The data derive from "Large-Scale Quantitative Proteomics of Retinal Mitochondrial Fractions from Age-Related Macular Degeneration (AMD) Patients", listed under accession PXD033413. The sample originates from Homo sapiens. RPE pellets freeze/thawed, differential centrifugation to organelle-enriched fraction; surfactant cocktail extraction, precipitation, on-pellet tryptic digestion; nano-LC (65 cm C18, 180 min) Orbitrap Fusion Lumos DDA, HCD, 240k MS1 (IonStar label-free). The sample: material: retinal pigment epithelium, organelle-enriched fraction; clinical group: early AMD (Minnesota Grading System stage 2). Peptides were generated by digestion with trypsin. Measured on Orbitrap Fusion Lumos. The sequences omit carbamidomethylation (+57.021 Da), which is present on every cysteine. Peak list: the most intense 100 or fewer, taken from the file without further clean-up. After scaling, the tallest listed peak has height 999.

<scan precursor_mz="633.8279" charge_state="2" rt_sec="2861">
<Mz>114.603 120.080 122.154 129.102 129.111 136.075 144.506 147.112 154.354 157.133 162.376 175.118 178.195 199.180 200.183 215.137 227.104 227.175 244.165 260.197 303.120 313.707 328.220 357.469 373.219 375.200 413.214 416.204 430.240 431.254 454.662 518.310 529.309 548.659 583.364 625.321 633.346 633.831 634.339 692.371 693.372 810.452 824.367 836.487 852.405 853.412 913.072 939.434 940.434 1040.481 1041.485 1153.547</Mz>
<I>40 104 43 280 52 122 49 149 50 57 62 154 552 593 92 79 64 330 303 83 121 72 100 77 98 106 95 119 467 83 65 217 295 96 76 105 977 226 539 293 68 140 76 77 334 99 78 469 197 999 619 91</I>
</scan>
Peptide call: LLTSCYVGPTR, very strong
Modified residues: only the fixed ones
Formula: C55H91N15O17S
Precursor error: -2.0 ppm
Share of listed intensity explained: 54%
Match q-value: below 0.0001
Protein match: WD repeat-containing protein 81 (WDR81, Q562E7)
Measured neutral mass: 1265.641 Da
Assigned peaks: 175.12 y(1), 373.22 y(3), 430.24 y(4), 529.31 y(5), 692.37 y(6), 852.41 y(7), 939.43 y(8), 1040.48 y(9), 227.18 b(2), 328.22 b(3), 413.21 y(4)-NH3, 199.18 a(2), 625.32 prec-NH3++, 633.83 prec++, 215.14 int(LT), 136.08 imm. Y, 200.18 a(2) iso1, 693.37 y(6) iso1, 853.41 y(7) iso1, 940.43 y(8) iso1, 1041.49 y(9) iso1